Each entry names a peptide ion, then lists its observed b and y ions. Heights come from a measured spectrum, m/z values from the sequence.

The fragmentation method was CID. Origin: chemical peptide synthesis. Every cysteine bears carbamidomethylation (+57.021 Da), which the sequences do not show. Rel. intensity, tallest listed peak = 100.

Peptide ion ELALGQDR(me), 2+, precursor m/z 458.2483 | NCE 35
189.135 2 y1
243.134 6 b2
301.666 6 y5++
304.162 14 y2
314.171 7 b3
337.185 16 y6++
393.727 3 y7++
427.255 9 b4
432.220 9 y3
484.277 1 b5
489.242 100 y4
602.326 21 y5
673.363 17 y6

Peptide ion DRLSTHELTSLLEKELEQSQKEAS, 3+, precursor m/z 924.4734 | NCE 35
355.683 4 b6++
420.204 21 b7++
434.225 12 y4
472.251 5 b4
476.746 23 b8++
510.254 4 y9++
527.270 18 b9++
562.283 42 y5
570.786 18 b10++
573.299 7 b5
574.775 2 y10++
627.328 14 b11++
638.823 5 y11++
649.315 12 y6
683.870 35 b12++
703.344 4 y12++
710.358 16 b6
748.391 60 b13++
759.886 16 y13++
777.374 14 y7
812.439 25 b14++
816.428 4 y14++
839.401 26 b7
859.944 65 y15++
876.960 23 b15++
906.416 39 y8
910.468 4 y16++
933.502 37 b16++
952.485 16 b8
967.010 5 y17++
998.023 100 b17++
1019.500 11 y9
1031.531 4 y18++
1053.532 28 b9
1062.053 74 b18++
1100.061 4 y19++
1105.569 32 b19++
1140.564 9 b10
1148.543 16 y10
1150.584 5 y20++
1169.598 98 b20++
1194.100 4 y21++
1233.645 26 b21++
1250.642 7 y22++
1253.648 18 b11
1276.638 9 y11
1366.733 16 b12
1405.681 5 y12
1495.775 19 b13
1518.765 18 y13

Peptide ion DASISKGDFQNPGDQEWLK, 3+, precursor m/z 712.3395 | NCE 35
260.197 3 y2
274.103 4 b3
387.187 3 b4
438.217 1 y7++
446.276 5 y3
461.219 2 b9++
474.219 2 b5
486.743 100 y8++
525.249 10 b10++
543.764 15 y9++
575.319 5 y4
582.270 22 b11++
602.314 2 b6
607.794 4 y10++
630.796 2 b12++
659.336 5 b7
681.328 4 y11++
703.377 17 y5
738.841 1 y12++
767.352 5 y13++
774.363 4 b8
780.850 4 b15++
818.404 5 y6
831.400 5 y14++
845.371 8 b16++
875.426 45 y7
921.431 6 b9
931.458 17 y16++
938.411 15 b17++
972.479 57 y8
974.974 26 y17++
994.953 20 b18++
1049.490 11 b10
1086.521 12 y9
1163.533 22 b11

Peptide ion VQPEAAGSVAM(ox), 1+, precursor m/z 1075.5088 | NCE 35
423.191 1 y4
480.212 6 y5
525.267 3 b5
551.249 8 y6
596.304 9 b6
622.286 7 y7
653.325 6 b7
740.357 9 b8
839.426 42 b9
848.382 100 y9
910.463 41 b10
976.440 2 y10

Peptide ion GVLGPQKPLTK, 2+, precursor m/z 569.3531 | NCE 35
248.160 6 y2
270.181 4 b3
327.203 5 b4
406.255 15 y7++
434.766 63 y8++
458.297 23 y4
491.308 100 y9++
496.300 1 b10++
540.842 3 y10++
552.314 9 b6
586.392 8 y5
680.409 6 b7
714.451 2 y6
811.504 37 y7
868.525 39 y8
890.546 9 b9
981.609 8 y9
991.594 11 b10

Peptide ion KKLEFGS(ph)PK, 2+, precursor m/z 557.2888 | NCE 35
234.596 2 y4++
244.166 28 y2
257.197 7 b2
323.700 1 b5++
352.211 5 b6++
370.281 15 b3
372.652 2 y6++
411.164 4 y3
429.194 1 y7++
435.710 5 b7++
468.185 11 y4
493.241 50 y8++
499.324 100 b4
615.254 19 y5
646.392 18 b5
703.414 6 b6
744.296 11 y6
857.380 48 y7
870.412 14 b7
967.465 4 b8
985.475 29 y8

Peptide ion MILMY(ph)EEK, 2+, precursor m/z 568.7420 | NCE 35
245.132 25 b2
276.155 2 y2
358.216 12 b3
405.198 2 y3
446.680 14 y6++
489.256 4 b4
503.222 2 y7++
648.228 13 y4
732.286 2 b5
779.268 37 y5
861.329 4 b6
892.352 100 y6
990.371 4 b7
1005.436 5 y7

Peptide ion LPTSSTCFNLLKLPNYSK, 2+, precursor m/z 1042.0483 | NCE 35
397.208 8 y3
399.224 2 b4
486.256 2 b5
511.251 5 y4
587.304 1 b6
608.304 100 y5
668.885 1 y11++
721.388 50 y6
747.334 2 b7
748.900 2 y12++
799.424 5 y13++
842.940 4 y14++
843.948 5 b15++
849.483 37 y7
886.456 19 y15++
894.403 3 b8
925.479 4 b16++
936.980 14 y16++
962.567 22 y8
968.995 4 b17++
985.506 32 y17++
1008.445 8 b9
1075.651 9 y9
1121.530 12 b10
1189.694 14 y10
1234.614 15 b11
1336.762 10 y11
1362.709 21 b12
1475.793 64 b13
1496.793 9 y12
1572.845 1 b14
1597.841 6 y13
1684.873 3 y14
1686.888 4 b15
1771.905 2 y15
1849.952 2 b16
1872.952 3 y16

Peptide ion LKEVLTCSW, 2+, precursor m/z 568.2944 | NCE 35
205.097 14 y1
242.186 10 b2
292.129 20 y2
342.718 2 b6++
371.229 9 b3
452.160 62 y3
466.250 2 b8++
470.297 60 b4
553.208 100 y4
583.381 97 b5
666.292 70 y5
684.429 57 b6
765.360 8 y6
844.460 22 b7
894.403 18 y7
931.492 35 b8
1022.498 2 y8

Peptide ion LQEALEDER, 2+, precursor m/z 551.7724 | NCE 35
175.119 2 y1
242.150 29 b2
304.162 25 y2
371.193 13 b3
419.188 9 y3
442.230 9 b4
495.230 9 y8++
661.315 20 y5
684.356 5 b6
732.352 29 y6
799.383 13 b7
861.395 100 y7
928.426 1 b8